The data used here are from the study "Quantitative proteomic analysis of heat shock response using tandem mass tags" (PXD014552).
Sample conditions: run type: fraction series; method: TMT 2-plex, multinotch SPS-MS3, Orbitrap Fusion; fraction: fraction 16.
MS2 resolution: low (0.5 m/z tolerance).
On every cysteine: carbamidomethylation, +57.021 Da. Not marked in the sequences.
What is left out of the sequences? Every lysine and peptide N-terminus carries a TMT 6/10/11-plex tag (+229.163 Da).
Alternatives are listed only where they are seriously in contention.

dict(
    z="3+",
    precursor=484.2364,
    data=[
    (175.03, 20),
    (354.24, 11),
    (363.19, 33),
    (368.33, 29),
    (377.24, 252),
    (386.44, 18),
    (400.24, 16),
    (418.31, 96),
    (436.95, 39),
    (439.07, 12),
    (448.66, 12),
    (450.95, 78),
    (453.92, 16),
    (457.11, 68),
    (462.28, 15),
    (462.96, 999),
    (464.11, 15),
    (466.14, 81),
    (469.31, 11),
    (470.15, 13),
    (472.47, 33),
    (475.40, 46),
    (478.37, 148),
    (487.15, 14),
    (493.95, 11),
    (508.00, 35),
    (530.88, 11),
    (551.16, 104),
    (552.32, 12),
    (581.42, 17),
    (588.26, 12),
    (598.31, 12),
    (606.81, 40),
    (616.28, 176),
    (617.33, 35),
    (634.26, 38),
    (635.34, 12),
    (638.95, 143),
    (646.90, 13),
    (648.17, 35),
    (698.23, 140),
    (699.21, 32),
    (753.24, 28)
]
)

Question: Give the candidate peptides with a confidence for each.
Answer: GLSEHFNM(ox)DR - 99%

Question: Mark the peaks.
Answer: y1 (175.03), b5-18^2 (368.33), b5^2 (377.24), y6^2 (418.31), b6^2 (450.95), precursor-18^3 (478.37), y4 (551.16), y4 M+1 (552.32), b4 (616.28), b4 M+1 (617.33), b9^2 (638.95), y5 (698.23), y5 M+1 (699.21), b5 (753.24)

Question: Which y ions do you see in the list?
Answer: y1, y4, y5 and y6.